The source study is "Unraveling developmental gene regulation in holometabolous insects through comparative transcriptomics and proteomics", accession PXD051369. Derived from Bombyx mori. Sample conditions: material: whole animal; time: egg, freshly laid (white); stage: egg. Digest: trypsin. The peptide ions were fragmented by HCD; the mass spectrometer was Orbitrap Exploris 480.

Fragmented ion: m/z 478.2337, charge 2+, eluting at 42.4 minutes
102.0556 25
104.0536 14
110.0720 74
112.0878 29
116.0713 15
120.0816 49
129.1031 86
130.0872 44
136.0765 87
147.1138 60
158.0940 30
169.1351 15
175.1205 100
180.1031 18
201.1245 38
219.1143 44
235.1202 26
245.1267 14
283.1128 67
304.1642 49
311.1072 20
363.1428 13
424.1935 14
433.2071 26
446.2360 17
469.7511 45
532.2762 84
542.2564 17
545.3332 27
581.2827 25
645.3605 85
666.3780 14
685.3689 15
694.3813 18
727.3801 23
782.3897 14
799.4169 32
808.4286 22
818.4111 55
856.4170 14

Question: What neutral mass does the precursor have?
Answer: Mass (neutral) 954.453 Da, computed as (m/z − 1.00728) × 2.

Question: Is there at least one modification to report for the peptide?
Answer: Yes, list oxidation on M1.

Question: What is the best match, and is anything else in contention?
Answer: M(ox)YIVEER
Est. probability: 99%

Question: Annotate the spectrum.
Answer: y1 (175.12), y2 (304.16), y3 (433.21), y4 (532.28), y5 (645.36), y6 (808.43), b2 (311.11), b3 (424.19), y1-NH3 (158.09), a2 (283.11), p-CH4SO^2 (446.24), immonium E (102.06), immonium M (104.05), immonium R-NH3 (112.09), immonium Y (136.08)